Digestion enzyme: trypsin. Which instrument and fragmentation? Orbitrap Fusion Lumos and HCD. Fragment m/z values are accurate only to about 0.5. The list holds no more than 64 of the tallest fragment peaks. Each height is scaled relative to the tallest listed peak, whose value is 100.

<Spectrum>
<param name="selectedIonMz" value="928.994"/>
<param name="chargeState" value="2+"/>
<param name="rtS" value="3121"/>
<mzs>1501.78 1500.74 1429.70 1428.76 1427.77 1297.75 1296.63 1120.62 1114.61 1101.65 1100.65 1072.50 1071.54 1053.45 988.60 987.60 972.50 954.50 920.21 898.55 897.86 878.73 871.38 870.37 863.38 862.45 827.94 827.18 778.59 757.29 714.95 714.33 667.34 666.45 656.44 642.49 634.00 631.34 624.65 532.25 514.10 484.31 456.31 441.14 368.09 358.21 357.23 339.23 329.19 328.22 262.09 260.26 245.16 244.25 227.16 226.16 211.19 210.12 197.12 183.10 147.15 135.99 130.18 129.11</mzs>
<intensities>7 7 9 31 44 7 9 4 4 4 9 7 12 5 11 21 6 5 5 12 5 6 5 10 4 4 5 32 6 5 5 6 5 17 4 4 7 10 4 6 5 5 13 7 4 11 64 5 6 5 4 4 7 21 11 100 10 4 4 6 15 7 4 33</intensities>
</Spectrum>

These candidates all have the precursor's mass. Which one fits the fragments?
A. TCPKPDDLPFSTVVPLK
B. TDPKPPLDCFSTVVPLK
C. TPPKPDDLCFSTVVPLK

Final answer: A, TCPKPDDLPFSTVVPLK. For the b and y ions, the match counts are 18 for A, 9 for B and 9 for C.

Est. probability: 99%
Identified fragments:
m/z 147.15: y1
m/z 260.26: y2
m/z 357.23: y3
m/z 456.31: y4
m/z 656.44: y6
m/z 987.60: y9
m/z 1100.65: y10
m/z 1427.77: y13
m/z 714.33: y13(2+)
m/z 778.59: y14(2+)
m/z 827.18: y15(2+)
m/z 757.29: b7
m/z 870.37: b8
m/z 1114.61: b10
m/z 1500.74: b14
m/z 129.11: y1-H2O
m/z 339.23: y3-H2O
m/z 920.21: p-H2O(2+)
m/z 358.21: y3 M+1
m/z 871.38: b8 M+1
m/z 988.60: y9 M+1
m/z 1101.65: y10 M+1
m/z 1428.76: y13 M+1
m/z 1501.78: b14 M+1